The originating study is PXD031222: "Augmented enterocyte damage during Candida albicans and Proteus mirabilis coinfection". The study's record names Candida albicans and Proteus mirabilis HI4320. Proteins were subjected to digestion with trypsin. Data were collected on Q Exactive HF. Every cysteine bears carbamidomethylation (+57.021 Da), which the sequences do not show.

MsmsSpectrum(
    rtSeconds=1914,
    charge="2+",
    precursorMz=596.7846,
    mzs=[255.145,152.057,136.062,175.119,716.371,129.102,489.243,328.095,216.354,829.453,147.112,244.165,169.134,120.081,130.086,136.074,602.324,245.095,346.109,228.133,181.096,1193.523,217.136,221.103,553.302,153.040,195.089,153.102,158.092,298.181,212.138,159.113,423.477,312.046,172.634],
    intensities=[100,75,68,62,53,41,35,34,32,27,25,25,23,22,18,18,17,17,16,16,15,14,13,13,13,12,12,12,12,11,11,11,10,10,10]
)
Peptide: ESM[Oxidation]INLANER 99%
PTMs: oxidation on M3
Calculated mass: 1191.5554 Da
Error: -0.6 ppm
Explained intensity: 25%
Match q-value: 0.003
Source protein: Formate dehydrogenase iron-sulfur subunit (fdoH, B4F0S3)
Observed mass: 1191.555 Da
Assignments:
m/z 175.119: y1 +R
m/z 489.243: y4 +ANE
m/z 602.324: y5 +L
m/z 716.371: y6 +N
m/z 829.453: y7 +I
m/z 158.092: y1-NH3
m/z 346.109: b3-H2O